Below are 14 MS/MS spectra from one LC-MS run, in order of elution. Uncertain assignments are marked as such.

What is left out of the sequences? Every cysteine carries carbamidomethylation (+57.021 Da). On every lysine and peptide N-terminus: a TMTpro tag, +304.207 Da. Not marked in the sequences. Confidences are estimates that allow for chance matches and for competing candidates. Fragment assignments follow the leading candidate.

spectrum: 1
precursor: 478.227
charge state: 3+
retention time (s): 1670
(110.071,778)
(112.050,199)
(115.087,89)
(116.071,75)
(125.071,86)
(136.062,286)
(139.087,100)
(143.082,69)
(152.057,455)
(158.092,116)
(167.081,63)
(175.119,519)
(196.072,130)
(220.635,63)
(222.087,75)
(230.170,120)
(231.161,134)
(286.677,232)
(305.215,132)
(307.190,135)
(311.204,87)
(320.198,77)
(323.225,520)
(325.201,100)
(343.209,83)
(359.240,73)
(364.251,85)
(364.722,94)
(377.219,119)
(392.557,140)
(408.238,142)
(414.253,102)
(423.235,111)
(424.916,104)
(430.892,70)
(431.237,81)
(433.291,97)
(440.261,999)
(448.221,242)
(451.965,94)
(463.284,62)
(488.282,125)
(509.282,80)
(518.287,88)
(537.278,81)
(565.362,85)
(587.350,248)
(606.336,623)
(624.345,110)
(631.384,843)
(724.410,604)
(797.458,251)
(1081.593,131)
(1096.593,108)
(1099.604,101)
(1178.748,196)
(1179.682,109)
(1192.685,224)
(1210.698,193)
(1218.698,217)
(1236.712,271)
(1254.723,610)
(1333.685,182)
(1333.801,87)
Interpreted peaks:
m/z 175.119: y1 +R
m/z 343.209: y3 +PA
m/z 440.261: y4 +P
m/z 220.635: y4^2
m/z 231.161: b1^2 +R
m/z 158.092: y1-17
m/z 423.235: y4-17
m/z 509.282: y5-98
m/z 606.336: y6-98
m/z 631.384: b3-98
m/z 364.722: b4-98^2
m/z 448.221: b5-98^2
m/z 305.215: intact tag
Peptide: RTS[Phospho]PS[Phospho]PPAR, 90%; else RT[Phospho]SPS[Phospho]PPAR, 5%
Positional isomers that this scan does not fully resolve.
Modified residues: phosphorylation on S3 and phosphorylation on S5; Taxon: Rattus norvegicus; Order not shown by the fragments: T2-S5, P7-A8

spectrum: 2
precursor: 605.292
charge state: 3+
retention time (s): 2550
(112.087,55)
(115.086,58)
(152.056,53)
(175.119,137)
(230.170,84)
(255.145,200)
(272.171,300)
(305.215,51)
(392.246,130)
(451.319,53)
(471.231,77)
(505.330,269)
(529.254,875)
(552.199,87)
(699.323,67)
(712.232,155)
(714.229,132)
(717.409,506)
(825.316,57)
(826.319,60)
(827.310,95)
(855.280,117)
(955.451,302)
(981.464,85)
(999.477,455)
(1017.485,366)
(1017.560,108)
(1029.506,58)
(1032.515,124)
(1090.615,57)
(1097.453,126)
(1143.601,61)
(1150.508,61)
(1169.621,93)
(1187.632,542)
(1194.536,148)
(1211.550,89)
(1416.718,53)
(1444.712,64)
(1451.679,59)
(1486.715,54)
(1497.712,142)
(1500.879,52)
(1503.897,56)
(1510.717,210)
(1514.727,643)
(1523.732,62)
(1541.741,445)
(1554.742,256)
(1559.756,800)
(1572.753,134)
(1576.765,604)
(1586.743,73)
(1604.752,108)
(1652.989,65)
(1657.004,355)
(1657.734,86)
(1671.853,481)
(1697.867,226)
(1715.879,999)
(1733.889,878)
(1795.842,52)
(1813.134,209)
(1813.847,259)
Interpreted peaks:
m/z 175.119: y1 +R
m/z 272.171: y2 +P
m/z 529.254: y4 +PC
m/z 1097.453: y9
m/z 392.246: b1 +S
m/z 505.330: b2 +L
m/z 717.409: b4 +PD
m/z 1017.560: b7 +SGR
m/z 255.145: y2-17
m/z 699.323: y6-98
m/z 999.477: y9-98
m/z 1211.550: y11-98
m/z 1187.632: b9-98
m/z 1444.712: b11-98
m/z 1813.847: p
m/z 112.087: imm R-17
m/z 305.215: intact tag
Peptide: SLPDSGRTS[Phospho]PCPR, 90%; else SLPDSGRT[Phospho]SPCPR, 10%
Positional isomers that this scan does not fully resolve.
Modified residues: phosphorylation on S9; Taxon: Rattus norvegicus; Order not shown by the fragments: P3-D4, S5-R7, T8-S9, P10-C11

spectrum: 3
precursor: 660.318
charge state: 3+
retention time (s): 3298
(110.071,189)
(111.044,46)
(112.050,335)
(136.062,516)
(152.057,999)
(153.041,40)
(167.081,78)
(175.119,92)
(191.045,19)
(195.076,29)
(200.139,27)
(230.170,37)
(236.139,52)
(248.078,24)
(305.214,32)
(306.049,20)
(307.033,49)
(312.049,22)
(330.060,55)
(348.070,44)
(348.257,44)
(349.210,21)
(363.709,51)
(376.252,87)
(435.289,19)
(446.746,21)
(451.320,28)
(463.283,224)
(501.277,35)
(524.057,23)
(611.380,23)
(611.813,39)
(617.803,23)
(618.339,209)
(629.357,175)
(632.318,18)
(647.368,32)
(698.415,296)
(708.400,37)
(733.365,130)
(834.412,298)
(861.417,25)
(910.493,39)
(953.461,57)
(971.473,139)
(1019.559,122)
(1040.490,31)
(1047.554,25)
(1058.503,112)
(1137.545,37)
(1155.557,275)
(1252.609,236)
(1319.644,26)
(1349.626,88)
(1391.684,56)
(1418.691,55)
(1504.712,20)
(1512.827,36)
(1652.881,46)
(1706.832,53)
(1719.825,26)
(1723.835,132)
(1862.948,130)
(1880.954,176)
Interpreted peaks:
m/z 175.119: y1 +R
m/z 618.339: y6
m/z 733.365: y7 +D
m/z 834.412: y8 +T
m/z 971.473: y9 +H
m/z 1058.503: y10 +S
m/z 1155.557: y11 +P
m/z 1252.609: y12 +P
m/z 376.252: b1 +A
m/z 463.283: b2 +S
m/z 953.461: y9-18
m/z 1040.490: y10-18
m/z 1137.545: y11-18
m/z 617.803: y12-18^2
m/z 1418.691: y14-98
m/z 629.357: b4-98
m/z 910.493: b7-98
m/z 1047.554: b8-98
m/z 632.318: b10-98^2
m/z 1391.684: b12-98
m/z 348.257: a1
m/z 435.289: a2
m/z 110.071: imm H
m/z 305.214: intact tag
Peptide: ASPS[Phospho]PPSHTDGAMLAR, 99%
Modified residues: phosphorylation on S4; Taxon: Rattus norvegicus; Order not shown by the fragments: P3-S4, G11-A15

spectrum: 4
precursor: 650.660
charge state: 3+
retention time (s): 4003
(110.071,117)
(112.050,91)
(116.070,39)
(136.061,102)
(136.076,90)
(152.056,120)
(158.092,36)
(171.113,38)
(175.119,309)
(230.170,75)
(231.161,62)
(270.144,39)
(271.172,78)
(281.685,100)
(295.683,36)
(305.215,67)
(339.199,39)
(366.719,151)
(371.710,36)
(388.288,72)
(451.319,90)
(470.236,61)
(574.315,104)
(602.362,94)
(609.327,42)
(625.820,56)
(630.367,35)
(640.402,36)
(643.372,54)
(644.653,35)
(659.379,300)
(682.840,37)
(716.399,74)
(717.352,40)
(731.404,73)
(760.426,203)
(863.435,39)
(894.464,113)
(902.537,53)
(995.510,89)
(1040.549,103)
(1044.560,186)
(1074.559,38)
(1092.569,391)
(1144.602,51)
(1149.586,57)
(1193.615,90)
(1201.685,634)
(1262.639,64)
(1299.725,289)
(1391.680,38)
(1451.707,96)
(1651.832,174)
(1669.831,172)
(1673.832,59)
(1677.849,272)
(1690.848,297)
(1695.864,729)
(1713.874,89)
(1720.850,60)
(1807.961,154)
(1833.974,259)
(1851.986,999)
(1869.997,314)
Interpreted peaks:
m/z 175.119: y1 +R
m/z 602.362: y5
m/z 731.404: y6 +E
m/z 894.464: y7 +Y
m/z 995.510: y8 +T
m/z 1092.569: y9 +P
m/z 231.161: b1^2 +R
m/z 295.683: b2^2 +E
m/z 339.199: b3^2 +S
m/z 158.092: y1-17
m/z 271.172: y2-17
m/z 1074.559: y9-18
m/z 1262.639: y11-98
m/z 1391.680: y12-98
m/z 659.379: b3-18
m/z 760.426: b4-98
m/z 625.820: b8-98^2
m/z 682.840: b9-98^2
m/z 1451.707: b10-98
m/z 644.653: p-18^3
m/z 136.076: imm Y
m/z 305.215: intact tag
Peptide: REST[Phospho]PTYENSLLR, 60%; else RES[Phospho]TPTYENSLLR, 35%
Positional isomers that this scan does not fully resolve.
Taxon: Rattus norvegicus

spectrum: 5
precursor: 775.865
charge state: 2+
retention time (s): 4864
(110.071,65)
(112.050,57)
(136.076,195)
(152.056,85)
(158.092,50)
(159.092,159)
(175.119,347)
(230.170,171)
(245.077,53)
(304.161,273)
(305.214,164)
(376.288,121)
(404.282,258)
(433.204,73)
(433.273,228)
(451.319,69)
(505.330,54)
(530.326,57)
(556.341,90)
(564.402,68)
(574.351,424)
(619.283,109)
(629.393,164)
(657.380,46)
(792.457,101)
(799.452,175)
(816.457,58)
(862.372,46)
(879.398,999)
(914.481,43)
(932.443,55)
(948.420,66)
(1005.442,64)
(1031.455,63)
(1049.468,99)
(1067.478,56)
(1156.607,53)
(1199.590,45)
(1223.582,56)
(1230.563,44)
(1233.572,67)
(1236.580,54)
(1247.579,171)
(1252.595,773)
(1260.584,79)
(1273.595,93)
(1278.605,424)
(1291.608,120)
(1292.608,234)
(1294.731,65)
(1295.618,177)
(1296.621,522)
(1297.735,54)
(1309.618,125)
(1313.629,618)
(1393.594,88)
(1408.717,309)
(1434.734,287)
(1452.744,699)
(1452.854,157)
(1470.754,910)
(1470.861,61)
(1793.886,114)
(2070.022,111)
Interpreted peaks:
m/z 175.119: y1 +R
m/z 304.161: y2 +E
m/z 433.204: y3 +E
m/z 619.283: y4 +W
m/z 879.398: y6 +PY
m/z 404.282: b1 +V
m/z 505.330: b2 +T
m/z 932.443: b5 +S[Phospho]PY
m/z 158.092: y1-17
m/z 862.372: y6-17
m/z 948.420: y7-98
m/z 1049.468: y8-98
m/z 574.351: b3-98
m/z 376.288: a1
m/z 136.076: imm Y
m/z 159.092: imm W
m/z 305.214: intact tag
Peptide: VTS[Phospho]PYWEER, 99%
Modified residues: phosphorylation on S3; Taxon: Rattus norvegicus; Order not shown by the fragments: P4-Y5

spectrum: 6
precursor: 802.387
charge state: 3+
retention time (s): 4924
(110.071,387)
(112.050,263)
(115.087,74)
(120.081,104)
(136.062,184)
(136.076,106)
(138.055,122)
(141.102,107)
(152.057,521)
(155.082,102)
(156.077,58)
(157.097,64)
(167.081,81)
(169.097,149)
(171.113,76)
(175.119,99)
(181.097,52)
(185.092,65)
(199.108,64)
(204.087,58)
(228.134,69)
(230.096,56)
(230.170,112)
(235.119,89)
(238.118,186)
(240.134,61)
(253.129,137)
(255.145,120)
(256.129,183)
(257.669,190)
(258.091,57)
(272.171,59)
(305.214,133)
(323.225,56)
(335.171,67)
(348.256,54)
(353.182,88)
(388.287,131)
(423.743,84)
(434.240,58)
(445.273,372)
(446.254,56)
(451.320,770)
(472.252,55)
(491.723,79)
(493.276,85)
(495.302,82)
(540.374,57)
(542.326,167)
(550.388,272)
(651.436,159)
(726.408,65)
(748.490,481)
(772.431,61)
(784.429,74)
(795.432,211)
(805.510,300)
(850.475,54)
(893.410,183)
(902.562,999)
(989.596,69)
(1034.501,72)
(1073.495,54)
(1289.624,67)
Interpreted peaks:
m/z 451.320: y1 +K
m/z 550.388: y2 +V
m/z 651.436: y3 +T
m/z 748.490: y4 +P
m/z 805.510: y5 +G
m/z 902.562: y6 +P
m/z 989.596: y7 +S
m/z 495.302: y7^2
m/z 445.273: b2-98
m/z 542.326: b3-98
m/z 726.408: b5-98
m/z 893.410: b6-98
m/z 348.256: a1
m/z 141.102: int. PA-28
m/z 155.082: int. PG
m/z 157.097: int. PS-28
m/z 167.081: int. PS-18
m/z 169.097: int. PA
m/z 171.113: int. PT-28
m/z 181.097: int. PT-18
m/z 185.092: int. PS
m/z 199.108: int. PT
m/z 230.096: int. PC-28
m/z 238.118: int. PAS-18
m/z 256.129: int. PAS
m/z 258.091: int. PC
m/z 353.182: int. PASP
m/z 305.214: intact tag
Peptide: AS[Phospho]PPSS[Phospho]PCPASPGPTVK, 95%
Modified residues: phosphorylation on S2 and phosphorylation on S6; Taxon: Rattus norvegicus; Order not shown by the fragments: A1-A10

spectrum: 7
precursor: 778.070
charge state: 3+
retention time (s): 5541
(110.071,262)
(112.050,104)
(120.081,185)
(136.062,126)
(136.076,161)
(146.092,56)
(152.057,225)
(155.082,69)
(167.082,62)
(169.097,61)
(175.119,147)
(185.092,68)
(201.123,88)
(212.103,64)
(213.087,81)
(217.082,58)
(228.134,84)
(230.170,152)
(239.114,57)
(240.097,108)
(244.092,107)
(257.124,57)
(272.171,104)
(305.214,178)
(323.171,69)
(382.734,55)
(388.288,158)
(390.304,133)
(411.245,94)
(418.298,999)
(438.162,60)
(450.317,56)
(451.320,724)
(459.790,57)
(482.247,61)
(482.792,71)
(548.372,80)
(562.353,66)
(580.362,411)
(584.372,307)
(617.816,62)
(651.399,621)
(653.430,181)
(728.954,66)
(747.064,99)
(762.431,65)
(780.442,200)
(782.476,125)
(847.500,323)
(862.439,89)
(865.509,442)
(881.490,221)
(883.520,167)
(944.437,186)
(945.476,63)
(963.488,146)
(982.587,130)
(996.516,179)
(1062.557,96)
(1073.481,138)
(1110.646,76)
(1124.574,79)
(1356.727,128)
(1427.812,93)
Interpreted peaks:
m/z 451.320: y1 +K
m/z 580.362: y2 +E
m/z 651.399: y3 +A
m/z 780.442: y4 +E
m/z 881.490: y5 +T
m/z 996.516: y6 +D
m/z 1124.574: y7 +Q
m/z 418.298: b1 +L
m/z 562.353: y2-18
m/z 762.431: y4-18
m/z 617.816: y8-18^2
m/z 584.372: b3-98
m/z 782.476: b5-98
m/z 862.439: b5-18
m/z 883.520: b6-98
m/z 963.488: b6-18
m/z 982.587: b7-98
m/z 1062.557: b7-18
m/z 1110.646: b8-98
m/z 390.304: a1
m/z 201.123: int. TV
m/z 217.082: int. DT
m/z 228.134: int. VQ
m/z 244.092: int. QD
m/z 257.124: int. QQ
m/z 305.214: intact tag
Peptide: LPS[Phospho]PTTVQQDTEAEK, 98%
Modified residues: phosphorylation on S3; Taxon: Rattus norvegicus; Order not shown by the fragments: P2-Q8

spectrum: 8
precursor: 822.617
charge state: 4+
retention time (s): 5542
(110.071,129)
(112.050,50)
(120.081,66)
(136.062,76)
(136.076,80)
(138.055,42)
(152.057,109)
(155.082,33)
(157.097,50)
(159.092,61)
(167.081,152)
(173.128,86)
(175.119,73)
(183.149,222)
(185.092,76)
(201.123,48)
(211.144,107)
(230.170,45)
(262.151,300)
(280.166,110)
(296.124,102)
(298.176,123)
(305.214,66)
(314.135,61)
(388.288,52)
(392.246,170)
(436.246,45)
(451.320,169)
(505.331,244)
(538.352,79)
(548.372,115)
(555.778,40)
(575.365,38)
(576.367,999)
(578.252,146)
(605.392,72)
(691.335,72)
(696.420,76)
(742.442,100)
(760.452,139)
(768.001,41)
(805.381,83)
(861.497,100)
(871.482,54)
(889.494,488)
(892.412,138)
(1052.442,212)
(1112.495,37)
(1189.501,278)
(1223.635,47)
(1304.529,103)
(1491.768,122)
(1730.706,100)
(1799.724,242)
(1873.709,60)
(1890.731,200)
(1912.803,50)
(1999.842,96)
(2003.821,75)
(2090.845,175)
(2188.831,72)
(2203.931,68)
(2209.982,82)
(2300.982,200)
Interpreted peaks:
m/z 175.119: y1 +R
m/z 262.151: y2 +S
m/z 578.252: y5 +SND
m/z 691.335: y6 +I
m/z 805.381: y7 +N
m/z 892.412: y8 +S
m/z 1052.442: y9 +C
m/z 1189.501: y10 +H
m/z 1304.529: y11 +D
m/z 2188.831: y18
m/z 392.246: b1 +S
m/z 505.331: b2 +L
m/z 576.367: b3 +A
m/z 760.452: b5 +PS
m/z 889.494: b6 +E
m/z 1730.706: y15-98
m/z 1890.731: y16-98
m/z 2003.821: y17-98
m/z 2090.845: y18-98
m/z 2203.931: y19-98
m/z 2300.982: y20-98
m/z 742.442: b5-18
m/z 871.482: b6-18
m/z 548.372: a3
m/z 861.497: a6
m/z 157.097: int. PS-28
m/z 167.081: int. PS-18
m/z 173.128: int. LS-28
m/z 183.149: int. PL-28
m/z 185.092: int. PS
m/z 201.123: int. LS
m/z 211.144: int. PL
m/z 280.166: int. PLS-18
m/z 296.124: int. PSE-18
m/z 298.176: int. PLS
m/z 314.135: int. PSE
m/z 110.071: imm H
m/z 305.214: intact tag
Peptide: SLAPSEPLSICS[Phospho]DELDHCSNISNDSR, 95%
Modified residues: phosphorylation on S12; Taxon: Rattus norvegicus; Order not shown by the fragments: P4-S5, P7-L8, S9-L15, S22-D24

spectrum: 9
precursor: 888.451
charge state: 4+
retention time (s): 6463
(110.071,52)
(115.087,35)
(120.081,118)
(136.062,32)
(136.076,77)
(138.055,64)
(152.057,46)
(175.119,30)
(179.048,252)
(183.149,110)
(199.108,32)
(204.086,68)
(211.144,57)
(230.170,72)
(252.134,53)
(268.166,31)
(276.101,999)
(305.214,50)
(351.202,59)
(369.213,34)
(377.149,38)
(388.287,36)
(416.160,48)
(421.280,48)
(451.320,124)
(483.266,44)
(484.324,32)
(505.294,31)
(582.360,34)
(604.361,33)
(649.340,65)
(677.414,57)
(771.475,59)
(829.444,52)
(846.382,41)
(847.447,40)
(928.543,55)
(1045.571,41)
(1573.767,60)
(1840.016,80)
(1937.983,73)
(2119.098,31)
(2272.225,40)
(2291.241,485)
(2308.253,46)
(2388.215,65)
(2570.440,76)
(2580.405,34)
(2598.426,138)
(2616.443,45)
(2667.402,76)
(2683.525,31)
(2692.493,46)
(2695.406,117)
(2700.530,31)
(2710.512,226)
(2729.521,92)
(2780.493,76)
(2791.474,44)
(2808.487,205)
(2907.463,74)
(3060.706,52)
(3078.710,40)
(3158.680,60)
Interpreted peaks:
m/z 179.048: y1 +C
m/z 276.101: y2 +P
m/z 377.149: y3 +T
m/z 505.294: b2 +AE
m/z 604.361: b3 +V
m/z 1937.983: b11
m/z 2907.463: b19
m/z 416.160: y4-18
m/z 847.447: b6-98
m/z 1840.016: b11-98
m/z 268.166: int. PLG
m/z 369.213: int. PLGT
m/z 421.280: int. PPLL
m/z 110.071: imm H
m/z 120.081: imm F
m/z 136.076: imm Y
m/z 305.214: intact tag
Peptide: AEVS[Phospho]SSIYFHKPRES[Phospho]PPLLPLGTPC, 20%; else AEVSS[Phospho]SIYFHKPRES[Phospho]PPLLPLGTPC, 15%; else AEVS[Phospho]SSIYFHKPRESPPLLPLGT[Phospho]PC, 15%; else AEVSS[Phospho]SIYFHKPRESPPLLPLGT[Phospho]PC, 10%
Positional isomers that this scan does not fully resolve.

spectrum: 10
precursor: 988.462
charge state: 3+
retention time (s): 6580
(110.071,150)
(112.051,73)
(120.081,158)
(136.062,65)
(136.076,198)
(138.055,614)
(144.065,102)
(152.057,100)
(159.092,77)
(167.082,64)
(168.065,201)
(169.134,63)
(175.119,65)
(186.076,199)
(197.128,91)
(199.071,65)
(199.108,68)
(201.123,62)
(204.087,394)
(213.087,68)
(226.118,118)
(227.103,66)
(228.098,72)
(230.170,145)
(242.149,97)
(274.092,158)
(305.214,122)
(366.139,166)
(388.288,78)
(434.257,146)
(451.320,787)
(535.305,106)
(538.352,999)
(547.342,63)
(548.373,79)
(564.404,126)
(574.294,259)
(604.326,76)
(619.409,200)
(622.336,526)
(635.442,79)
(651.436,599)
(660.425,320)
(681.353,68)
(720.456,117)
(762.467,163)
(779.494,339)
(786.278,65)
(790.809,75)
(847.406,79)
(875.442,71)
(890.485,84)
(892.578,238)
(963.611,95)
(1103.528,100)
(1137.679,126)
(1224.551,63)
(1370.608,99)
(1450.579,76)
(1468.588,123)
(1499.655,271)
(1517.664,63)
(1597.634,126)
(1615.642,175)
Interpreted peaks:
m/z 451.320: y1 +K
m/z 538.352: y2 +S
m/z 651.436: y3 +L
m/z 779.494: y4 +Q
m/z 892.578: y5 +L
m/z 963.611: y6 +A
m/z 1137.679: y8 +SS
m/z 434.257: b1 +E
m/z 535.305: b2 +T
m/z 622.336: b3 +S
m/z 762.467: y4-17
m/z 604.326: b3-18
m/z 875.442: b6-98
m/z 1103.528: b8-98
m/z 1615.642: b12-98
m/z 201.123: int. LS
m/z 242.149: int. LQ
m/z 305.214: intact tag
Peptide: ETSPS[Phospho]SNNS[Phospho]SEELSSALQLSK, 30%; else ETSPS[Phospho]SNNSS[Phospho]EELSSALQLSK, 25%; else ETSPSS[Phospho]NNS[Phospho]SEELSSALQLSK, 20%; else ETSPSS[Phospho]NNSS[Phospho]EELSSALQLSK, 15%
Positional isomers that this scan does not fully resolve.
Taxon: Rattus norvegicus

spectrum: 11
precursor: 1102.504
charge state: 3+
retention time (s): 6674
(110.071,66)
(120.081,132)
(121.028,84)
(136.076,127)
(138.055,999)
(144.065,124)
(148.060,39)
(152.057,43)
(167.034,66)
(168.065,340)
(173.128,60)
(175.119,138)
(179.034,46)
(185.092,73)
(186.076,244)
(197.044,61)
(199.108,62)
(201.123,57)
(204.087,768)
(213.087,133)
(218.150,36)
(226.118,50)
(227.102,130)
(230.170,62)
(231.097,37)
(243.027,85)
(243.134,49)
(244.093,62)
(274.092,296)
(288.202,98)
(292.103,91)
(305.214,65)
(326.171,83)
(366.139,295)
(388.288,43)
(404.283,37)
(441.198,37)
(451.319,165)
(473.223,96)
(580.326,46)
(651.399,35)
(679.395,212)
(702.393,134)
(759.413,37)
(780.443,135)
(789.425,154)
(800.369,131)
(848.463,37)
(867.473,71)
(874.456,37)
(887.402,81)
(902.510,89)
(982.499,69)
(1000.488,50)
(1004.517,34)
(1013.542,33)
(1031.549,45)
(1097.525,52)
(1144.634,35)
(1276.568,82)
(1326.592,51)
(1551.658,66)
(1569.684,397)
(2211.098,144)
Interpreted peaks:
m/z 175.119: y1 +R
m/z 288.202: y2 +I
m/z 800.369: y6
m/z 887.402: y7 +S
m/z 1000.488: y8 +L
m/z 580.326: b3 +SST
m/z 679.395: b4 +V
m/z 780.443: b5 +T
m/z 867.473: b6 +S
m/z 982.499: b7 +D
m/z 1097.525: b8 +D
m/z 1326.592: b10 +ND
m/z 1569.684: b12 +NE
m/z 702.393: y6-98
m/z 789.425: y7-98
m/z 902.510: y8-98
m/z 1031.549: y9-98
m/z 1144.634: y10-98
m/z 1551.658: b12-18
m/z 651.399: a4
m/z 473.223: int. TELE
m/z 120.081: imm F
m/z 136.076: imm Y
m/z 305.214: intact tag
Peptide: SSTVTSDDNDNEYTTELELSPFS[Phospho]TIR, 60%; else SSTVTSDDNDNEYTTELELSPFST[Phospho]IR, 35%
Positional isomers that this scan does not fully resolve.
Taxon: Rattus norvegicus

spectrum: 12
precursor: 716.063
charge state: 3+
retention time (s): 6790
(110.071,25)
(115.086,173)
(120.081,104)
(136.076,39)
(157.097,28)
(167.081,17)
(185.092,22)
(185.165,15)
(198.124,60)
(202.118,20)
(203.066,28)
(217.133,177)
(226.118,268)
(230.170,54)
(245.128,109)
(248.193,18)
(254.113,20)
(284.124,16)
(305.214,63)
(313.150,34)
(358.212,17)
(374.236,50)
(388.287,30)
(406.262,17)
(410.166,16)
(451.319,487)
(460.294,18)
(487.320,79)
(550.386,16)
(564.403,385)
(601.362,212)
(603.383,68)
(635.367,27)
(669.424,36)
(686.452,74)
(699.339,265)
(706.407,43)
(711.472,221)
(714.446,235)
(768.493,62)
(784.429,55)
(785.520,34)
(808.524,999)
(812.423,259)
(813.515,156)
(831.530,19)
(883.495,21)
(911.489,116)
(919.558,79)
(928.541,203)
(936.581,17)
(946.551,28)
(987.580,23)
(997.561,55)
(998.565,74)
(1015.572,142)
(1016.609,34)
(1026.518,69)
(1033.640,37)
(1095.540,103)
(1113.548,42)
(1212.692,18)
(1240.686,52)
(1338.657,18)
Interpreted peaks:
m/z 451.319: y1 +K
m/z 564.403: y2 +L
m/z 711.472: y3 +F
m/z 808.524: y4 +P
m/z 936.581: y5 +Q
m/z 1033.640: y6 +P
m/z 699.339: b3 +S[Phospho]LN
m/z 812.423: b4 +L
m/z 911.489: b5 +V
m/z 1026.518: b6 +D
m/z 1113.548: b7 +S
m/z 1338.657: b9 +PQ
m/z 919.558: y5-17
m/z 1016.609: y6-17
m/z 487.320: b2-98
m/z 601.362: b3-98
m/z 714.446: b4-98
m/z 813.515: b5-98
m/z 928.541: b6-98
m/z 1015.572: b7-98
m/z 1095.540: b7-18
m/z 1240.686: b9-98
m/z 784.429: a4
m/z 883.495: a5
m/z 157.097: int. SP-28
m/z 167.081: int. SP-18
m/z 185.092: int. SP
m/z 198.124: int. PQ-28
m/z 203.066: int. DS
m/z 217.133: int. PF-28
m/z 226.118: int. PQ
m/z 245.128: int. PF
m/z 313.150: int. SPQ
m/z 358.212: int. PFL
m/z 120.081: imm F
m/z 305.214: intact tag
Peptide: S[Phospho]LNLVDSPQPFLK, 99%
Modified residues: phosphorylation on S1; Order not shown by the fragments: S1-N3

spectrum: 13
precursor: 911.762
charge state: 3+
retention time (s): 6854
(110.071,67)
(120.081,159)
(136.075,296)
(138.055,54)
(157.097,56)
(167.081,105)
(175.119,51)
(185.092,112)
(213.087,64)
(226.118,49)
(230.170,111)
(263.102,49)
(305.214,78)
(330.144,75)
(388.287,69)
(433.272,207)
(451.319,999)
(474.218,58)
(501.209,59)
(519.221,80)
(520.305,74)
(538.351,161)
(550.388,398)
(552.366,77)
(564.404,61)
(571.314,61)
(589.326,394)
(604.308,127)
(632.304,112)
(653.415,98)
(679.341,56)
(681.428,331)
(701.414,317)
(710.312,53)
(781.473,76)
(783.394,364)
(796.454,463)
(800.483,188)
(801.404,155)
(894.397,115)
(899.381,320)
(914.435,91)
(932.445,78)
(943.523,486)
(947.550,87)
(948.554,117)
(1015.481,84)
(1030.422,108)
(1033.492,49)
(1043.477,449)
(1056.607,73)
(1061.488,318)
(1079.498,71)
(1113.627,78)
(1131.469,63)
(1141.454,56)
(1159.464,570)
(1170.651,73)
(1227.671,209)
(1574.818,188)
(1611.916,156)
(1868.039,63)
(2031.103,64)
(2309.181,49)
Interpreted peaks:
m/z 451.319: y1 +K
m/z 550.388: y2 +V
m/z 681.428: y3 +M
m/z 796.454: y4 +D
m/z 943.523: y5 +F
m/z 1056.607: y6 +L
m/z 1113.627: y7 +G
m/z 1170.651: y8 +G
m/z 1227.671: y9 +G
m/z 1574.818: y12 +PSY
m/z 433.272: b2 +GA
m/z 520.305: b3 +S
m/z 899.381: b6 +S[Phospho]PD
m/z 1030.422: b7 +M
m/z 1159.464: b8 +E
m/z 1015.481: y16-17^2
m/z 589.326: b4-98
m/z 801.404: b6-98
m/z 932.445: b7-98
m/z 1061.488: b8-98
m/z 1141.454: b8-18
m/z 1131.469: a8
m/z 157.097: int. PS-28
m/z 167.081: int. PS-18
m/z 185.092: int. PS
m/z 213.087: int. PD
m/z 263.102: int. FD
m/z 519.221: int. PSYGGG
m/z 120.081: imm F
m/z 136.075: imm Y
m/z 305.214: intact tag
Peptide: GASS[Phospho]PDMEPSYGGGLFDMVK, 98%
Modified residues: phosphorylation on S4; Taxon: Rattus norvegicus; Order not shown by the fragments: G1-A2, S4-D6, P9-Y11

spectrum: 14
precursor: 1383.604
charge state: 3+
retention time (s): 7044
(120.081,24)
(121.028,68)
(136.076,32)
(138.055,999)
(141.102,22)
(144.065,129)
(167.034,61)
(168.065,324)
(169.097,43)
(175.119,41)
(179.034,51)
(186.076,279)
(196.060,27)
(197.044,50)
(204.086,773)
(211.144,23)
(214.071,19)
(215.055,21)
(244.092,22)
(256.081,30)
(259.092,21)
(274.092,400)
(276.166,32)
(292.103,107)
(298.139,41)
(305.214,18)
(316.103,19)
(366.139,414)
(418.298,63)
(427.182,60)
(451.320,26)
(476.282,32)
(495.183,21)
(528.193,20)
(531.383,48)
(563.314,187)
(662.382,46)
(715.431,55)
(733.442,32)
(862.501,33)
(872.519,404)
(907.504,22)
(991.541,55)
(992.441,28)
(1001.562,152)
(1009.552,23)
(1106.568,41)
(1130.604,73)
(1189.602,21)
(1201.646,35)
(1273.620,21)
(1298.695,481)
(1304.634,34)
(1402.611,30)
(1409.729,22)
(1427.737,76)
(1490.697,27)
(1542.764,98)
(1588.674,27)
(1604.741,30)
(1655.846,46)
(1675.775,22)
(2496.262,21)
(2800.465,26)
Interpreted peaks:
m/z 175.119: y1 +R
m/z 276.166: y2 +T
m/z 476.282: y4 +SI
m/z 563.314: y5 +S
m/z 662.382: y6 +V
m/z 872.519: y8 +PL
m/z 1001.562: y9 +E
m/z 1130.604: y10 +E
m/z 1201.646: y11 +A
m/z 1298.695: y12 +P
m/z 1427.737: y13 +E
m/z 1542.764: y14 +D
m/z 1655.846: y15 +L
m/z 418.298: b1 +L
m/z 531.383: b2 +I
m/z 1409.729: y13-18
m/z 715.431: b4-98
m/z 862.501: b5-98
m/z 991.541: b6-98
m/z 1106.568: b7-98
m/z 1402.611: b9-98
m/z 1588.674: b11-98
m/z 244.092: int. GEG
m/z 298.139: int. EPA
m/z 427.182: int. EPAE
m/z 120.081: imm F
m/z 136.076: imm Y
m/z 305.214: intact tag
Peptide: LIS[Phospho]DFEDT[Phospho]DGEGGAYTDNELDEPAEEPLVSSITR, 85%; else LIS[Phospho]DFEDTDGEGGAYT[Phospho]DNELDEPAEEPLVSSITR, 10%
Positional isomers that this scan does not fully resolve.
Modified residues: phosphorylation on S3 and phosphorylation on T8; Order not shown by the fragments: S3-E19, P27-L28, S31-I32

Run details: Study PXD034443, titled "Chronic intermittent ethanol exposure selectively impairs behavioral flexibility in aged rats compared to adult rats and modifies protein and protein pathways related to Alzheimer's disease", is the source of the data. Species of origin: Rattus norvegicus. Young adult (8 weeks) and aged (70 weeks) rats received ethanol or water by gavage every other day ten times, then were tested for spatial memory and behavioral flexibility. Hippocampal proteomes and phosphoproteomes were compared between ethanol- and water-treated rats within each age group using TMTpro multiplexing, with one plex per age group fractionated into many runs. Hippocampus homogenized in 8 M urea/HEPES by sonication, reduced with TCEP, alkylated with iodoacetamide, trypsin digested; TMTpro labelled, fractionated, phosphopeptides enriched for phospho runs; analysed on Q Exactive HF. Sample conditions: material: hippocampus; time: young adult (8 weeks old at start); extract: phosphopeptide enrichment; tmt mix: ethanol gavage and water gavage rats; fraction: 10. Protease used: trypsin. Measured on Q Exactive HF.